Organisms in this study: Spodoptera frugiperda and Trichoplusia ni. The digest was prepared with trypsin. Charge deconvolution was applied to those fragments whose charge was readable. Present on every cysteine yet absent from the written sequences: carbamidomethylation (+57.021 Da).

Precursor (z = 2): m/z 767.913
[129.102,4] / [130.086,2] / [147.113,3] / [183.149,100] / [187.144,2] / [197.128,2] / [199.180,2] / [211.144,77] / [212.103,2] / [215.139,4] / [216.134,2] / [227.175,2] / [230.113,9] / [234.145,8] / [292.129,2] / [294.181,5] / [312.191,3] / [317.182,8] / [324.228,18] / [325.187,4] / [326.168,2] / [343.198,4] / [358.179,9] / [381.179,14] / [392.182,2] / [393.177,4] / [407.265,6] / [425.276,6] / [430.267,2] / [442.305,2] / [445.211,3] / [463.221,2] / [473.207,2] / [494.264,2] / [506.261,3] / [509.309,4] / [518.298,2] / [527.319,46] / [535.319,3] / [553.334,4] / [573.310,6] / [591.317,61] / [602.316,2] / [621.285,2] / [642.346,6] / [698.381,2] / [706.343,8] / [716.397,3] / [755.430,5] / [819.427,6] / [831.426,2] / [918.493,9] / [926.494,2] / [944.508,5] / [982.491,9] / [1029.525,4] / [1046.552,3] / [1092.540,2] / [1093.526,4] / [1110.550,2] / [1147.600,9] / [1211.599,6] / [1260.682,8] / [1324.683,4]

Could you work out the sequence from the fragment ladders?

Precursor (2+) at m/z 767.913: neutral mass 1533.811 Da.

Take water plus a proton (19.018) as the start and read the y series from the C-terminus:
y1 147.113: +128.095 = K
y2 234.145: +87.032 = S
y3 381.179: +147.034 = M(+15.99)
y4 494.264: +113.085 = L/I
y5 591.317: +97.053 = P
y6 706.343: +115.026 = D
y7 819.427: +113.084 = L/I
y8 982.491: +163.064 = Y
y9 1110.550: +128.059 = Q
y10 1211.599: +101.049 = T
y11 1324.683: +113.084 = L/I
MH+ exceeds the last y ion by 210.14, corresponding to a gap consistent with L/I + P

b ladder, starting at 1.007 for a proton, read from the N-terminus:
b2 211.144: +210.137 = a gap consistent with L/I + P
b3 324.228: +113.084 = L/I
b4 425.276: +101.048 = T
b5 553.334: +128.058 = Q
b6 716.397: +163.063 = Y
b8 944.508: +228.111 = a gap consistent with D + L/I, or E + V, or M + P

That gives <gap 210.137>LTQYLDPLM[Oxidation]SK; these steps do not settle the rest. Each L may be isoleucine.

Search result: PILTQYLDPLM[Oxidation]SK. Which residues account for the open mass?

210.137 = PI (calculated 210.137)
Total: 1533.811 Da calculated, 1533.811 Da from the precursor.

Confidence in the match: 0.99
Interpreted peaks: y1-H2O = 129.102, y1-NH3 = 130.086, y1 = 147.113, a2 = 183.149, LT-CO internal = 187.144, LT-H2O internal = 197.128, IL-CO internal = 199.180, b2 = 211.144, TQ-H2O internal = 212.103, LT internal = 215.139, y2-H2O = 216.134, IL internal = 227.175, TQ internal = 230.113, y2 = 234.145, QY internal = 292.129, y3-CH4SO = 317.182, b3 = 324.228, LTQ-H2O internal = 325.187, LTQ internal = 343.198, PLM[Oxidation] internal = 358.179, y3 = 381.179, YLD internal = 392.182, TQY internal = 393.177, b4-H2O = 407.265, b4 = 425.276, y4-CH4SO = 430.267, PLM[Oxidation]S internal = 445.211, DPLM[Oxidation] internal = 473.207, y4 = 494.264, LTQY internal = 506.261, y5-CH4SO = 527.319, b5-H2O = 535.319, b5 = 553.334, y5-H2O = 573.310, y5 = 591.317, y6-CH4SO = 642.346, b6-H2O = 698.381, y6 = 706.343, b6 = 716.397, y7-CH4SO = 755.430, y7 = 819.427, y8-CH4SO = 918.493, b8-H2O = 926.494, b8 = 944.508, y8 = 982.491, y9-CH4SO = 1046.552, y9-H2O = 1092.540, y9-NH3 = 1093.526, y9 = 1110.550, y10-CH4SO = 1147.600, y10 = 1211.599, y11-CH4SO = 1260.682, y11 = 1324.683